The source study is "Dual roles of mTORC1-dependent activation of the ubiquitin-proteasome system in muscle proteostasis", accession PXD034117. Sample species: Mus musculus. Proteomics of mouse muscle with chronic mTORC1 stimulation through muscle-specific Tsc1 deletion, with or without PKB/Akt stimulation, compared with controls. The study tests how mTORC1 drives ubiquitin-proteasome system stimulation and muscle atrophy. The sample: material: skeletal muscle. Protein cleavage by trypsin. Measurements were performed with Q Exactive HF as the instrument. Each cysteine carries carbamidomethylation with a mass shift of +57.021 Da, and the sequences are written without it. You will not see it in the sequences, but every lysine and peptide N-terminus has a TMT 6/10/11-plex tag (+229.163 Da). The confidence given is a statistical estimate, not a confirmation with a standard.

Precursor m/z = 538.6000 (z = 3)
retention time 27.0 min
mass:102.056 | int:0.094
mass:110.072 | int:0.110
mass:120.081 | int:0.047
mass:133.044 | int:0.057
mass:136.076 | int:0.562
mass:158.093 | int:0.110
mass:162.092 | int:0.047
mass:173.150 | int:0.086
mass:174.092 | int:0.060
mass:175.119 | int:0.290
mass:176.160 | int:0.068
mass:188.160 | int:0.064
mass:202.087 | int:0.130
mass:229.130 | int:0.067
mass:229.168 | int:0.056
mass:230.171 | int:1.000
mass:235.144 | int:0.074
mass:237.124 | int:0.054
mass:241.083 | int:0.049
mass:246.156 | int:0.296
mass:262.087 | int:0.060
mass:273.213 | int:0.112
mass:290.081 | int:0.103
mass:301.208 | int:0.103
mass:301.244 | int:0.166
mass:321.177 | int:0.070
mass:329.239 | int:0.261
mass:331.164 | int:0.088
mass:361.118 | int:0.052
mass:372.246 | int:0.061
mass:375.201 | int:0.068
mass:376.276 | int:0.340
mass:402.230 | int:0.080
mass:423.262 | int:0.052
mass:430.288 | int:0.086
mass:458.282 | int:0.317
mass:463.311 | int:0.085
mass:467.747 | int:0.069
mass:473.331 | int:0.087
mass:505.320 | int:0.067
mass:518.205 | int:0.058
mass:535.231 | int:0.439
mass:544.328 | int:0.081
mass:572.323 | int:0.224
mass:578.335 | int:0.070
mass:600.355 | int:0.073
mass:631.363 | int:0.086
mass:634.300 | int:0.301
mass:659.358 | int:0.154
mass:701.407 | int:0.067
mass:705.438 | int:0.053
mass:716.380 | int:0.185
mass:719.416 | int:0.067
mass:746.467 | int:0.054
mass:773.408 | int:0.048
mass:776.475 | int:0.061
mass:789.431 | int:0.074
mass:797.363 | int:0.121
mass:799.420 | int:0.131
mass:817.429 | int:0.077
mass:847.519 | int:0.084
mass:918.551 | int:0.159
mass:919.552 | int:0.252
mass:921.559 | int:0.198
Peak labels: 175.119 [y1], 246.156 [y2], 375.201 [y3], 535.231 [y4], 634.300 [y5], 797.363 [y6], 329.239 [b1], 458.282 [b2], 572.323 [b3], 659.358 [b4], 716.380 [b5], 817.429 [b6], 158.093 [y1-NH3], 229.130 [y2-NH3], 518.205 [y4-NH3], 799.420 [b6-H2O], 301.244 [a1], 430.288 [a2], 544.328 [a3], 631.363 [a4], 789.431 [a6], 262.087 [CE-CO internal], 290.081 [CE internal], 361.118 [CEA internal], 102.056 [imm(E)], 133.044 [imm(C(cam))], 136.076 [imm(Y)], 230.171 [intact tag]
Ranked matches:
- VENSGTYVCEAR | 0.99
Mods: only the fixed ones; Monoisotopic mass: 1612.7718 Da; Matched intensity: 63%; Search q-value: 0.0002; Taxon: Mus musculus; Measured neutral mass: 1612.778 Da; Residues whose order the peaks leave open: none